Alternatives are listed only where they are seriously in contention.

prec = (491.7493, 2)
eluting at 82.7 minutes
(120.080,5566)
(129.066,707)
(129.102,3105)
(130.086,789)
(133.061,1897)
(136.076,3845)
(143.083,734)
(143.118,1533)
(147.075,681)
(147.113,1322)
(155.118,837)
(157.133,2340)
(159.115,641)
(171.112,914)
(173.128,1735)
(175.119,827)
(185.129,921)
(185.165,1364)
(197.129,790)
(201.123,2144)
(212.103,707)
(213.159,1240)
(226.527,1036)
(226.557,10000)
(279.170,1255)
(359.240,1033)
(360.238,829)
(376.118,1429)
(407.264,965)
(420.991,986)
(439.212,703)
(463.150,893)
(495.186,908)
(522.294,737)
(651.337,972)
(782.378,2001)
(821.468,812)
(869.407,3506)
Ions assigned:
147.113 → y1
407.264 → y3
522.294 → y4
651.337 → y5
782.378 → y6
869.407 → y7
201.123 → b2
129.102 → y1-H2O
130.086 → y1-NH3
173.128 → a2
376.118 → int. MED
463.150 → int. SMED
120.080 → immonium F
Leading candidate: LSMEDFLK
Confidence: confident, 99%
Modified residues: none | Precursor error: -0.1 ppm | Backbone bonds with an ion: 6 of 7 | Measured neutral mass: 981.484 Da | Order not fixed by the main ion series: F6-L7

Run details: In terms of species, the sample is from Fervidobacterium pennivorans DSM 9078. Recorded for this sample: strain: DSM 9078; genome: CP003260. Protein digestion was performed with trypsin. Recorded on Orbitrap Exploris 480.